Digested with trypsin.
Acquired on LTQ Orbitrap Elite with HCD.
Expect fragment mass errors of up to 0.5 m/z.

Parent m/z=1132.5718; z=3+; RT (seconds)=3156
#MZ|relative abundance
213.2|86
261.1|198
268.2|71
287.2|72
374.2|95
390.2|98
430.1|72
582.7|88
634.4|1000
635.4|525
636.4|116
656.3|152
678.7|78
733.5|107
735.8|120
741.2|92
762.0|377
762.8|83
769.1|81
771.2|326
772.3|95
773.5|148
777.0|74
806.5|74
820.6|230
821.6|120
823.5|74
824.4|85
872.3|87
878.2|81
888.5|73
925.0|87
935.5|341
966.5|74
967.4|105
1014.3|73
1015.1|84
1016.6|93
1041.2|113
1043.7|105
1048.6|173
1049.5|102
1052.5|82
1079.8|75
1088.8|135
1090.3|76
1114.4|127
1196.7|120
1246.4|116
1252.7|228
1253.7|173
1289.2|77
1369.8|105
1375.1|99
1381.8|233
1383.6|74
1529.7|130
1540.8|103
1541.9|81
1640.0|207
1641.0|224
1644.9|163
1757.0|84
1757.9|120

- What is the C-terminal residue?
  K, lysine.

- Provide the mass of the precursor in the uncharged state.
  3394.694 Da, where the mass equals 3 times (m/z − 1.00728).

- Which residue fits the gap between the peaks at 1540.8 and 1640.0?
  The spacing comes out at 99.2. That corresponds to valine (V), residue mass 99.1.

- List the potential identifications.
  LVSVTDRPIQSGDTAVIDFEGFIDSVPFEGGK
P(correct): 99%

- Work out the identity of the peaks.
  - y(6), 634.4
- y(6) isotope, 635.4
- b(15)-H2O++, 762.0
- y(9), 935.5
- b(15)++, 771.2
- y(13) or b(26)++, 1381.8
- b(16)++, 820.6
- y(12), 1252.7
- b(16) isotope, 1641.0
- b(16), 1640.0
- y(3), 261.1
- y(10), 1048.6
- b(11), 1196.7
- y(7), 733.5
- b(15), 1540.8
- y(10) isotope, 1049.5
- y(4), 390.2
- b(2), 213.2
- y(16), 1757.0
- b(15) isotope, 1541.9
- y(27)+++, 966.5

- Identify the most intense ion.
  The peak at m/z 634.4 is y(6): the last 6 residues (PFEGGK), charge 1+.

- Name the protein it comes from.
  Trigger factor (tig, B8I8F4, Ruminiclostridium cellulolyticum), residues 152 to 183.